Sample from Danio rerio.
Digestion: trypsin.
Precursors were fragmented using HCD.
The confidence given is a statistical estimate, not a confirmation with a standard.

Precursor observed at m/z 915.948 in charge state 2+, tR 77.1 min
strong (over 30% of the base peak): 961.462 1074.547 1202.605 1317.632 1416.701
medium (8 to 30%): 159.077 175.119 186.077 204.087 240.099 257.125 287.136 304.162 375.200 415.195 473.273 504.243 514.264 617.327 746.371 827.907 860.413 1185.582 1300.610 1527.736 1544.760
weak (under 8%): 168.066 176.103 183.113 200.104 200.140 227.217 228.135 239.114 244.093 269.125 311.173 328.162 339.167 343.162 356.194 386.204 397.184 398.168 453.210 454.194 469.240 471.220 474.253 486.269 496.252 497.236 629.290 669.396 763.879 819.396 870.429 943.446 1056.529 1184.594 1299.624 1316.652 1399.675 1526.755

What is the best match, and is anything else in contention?
SAQQVDQLTNELQ(deam)AER 0.99

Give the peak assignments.
175.119 y1, 304.162 y2, 375.200 y3, 504.243 y4, 617.327 y5, 746.371 y6, 860.413 y7, 961.462 y8, 1074.547 y9, 1202.605 y10, 1317.632 y11, 1416.701 y12, 1544.760 y13, 159.077 b2, 287.136 b3, 415.195 b4, 514.264 b5, 629.290 b6, 870.429 b8, 1527.736 b14, 943.446 y8-H2O, 1056.529 y9-H2O, 1184.594 y10-H2O, 1185.582 y10-NH3, 1299.624 y11-H2O, 1300.610 y11-NH3, 1399.675 y12-NH3, 1526.755 y13-H2O, 763.879 y13-H2O++, 827.907 y14-H2O++, 269.125 b3-H2O, 397.184 b4-H2O, 398.168 b4-NH3, 496.252 b5-H2O, 497.236 b5-NH3, 486.269 a5, 200.104 internal AQ, 200.140 internal QV-CO, 228.135 internal QV, 244.093 internal DQ, 257.125 internal QQ, 328.162 internal AQQ, 343.162 internal QVD, 356.194 internal QQV, 471.220 internal QQVD

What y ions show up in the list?
y1, y2, y3, y4, y5, y6, y7, y8, y9, y10, y11, y12 and y13.